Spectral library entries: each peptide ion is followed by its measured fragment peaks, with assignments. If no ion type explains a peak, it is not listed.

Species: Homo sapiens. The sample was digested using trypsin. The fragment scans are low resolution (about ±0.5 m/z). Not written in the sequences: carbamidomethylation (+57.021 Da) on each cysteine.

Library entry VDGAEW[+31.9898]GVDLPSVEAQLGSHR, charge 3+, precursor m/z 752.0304
272.06 5 b3
343.24 3 b4
472.17 6 b5
569.34 4 y5
590.85 21 y11++
647.65 35 y12++
674.90 13 y19-H2O+++
680.99 15 y19+++
705.03 57 y13++
783.16 66 y15++
892.03 59 y16++
897.35 6 y8
947.47 40 y17-H2O++
956.68 100 y17++
991.98 7 y18++
1020.61 36 y19++
1293.60 4 y12
Assignment confidence: 90%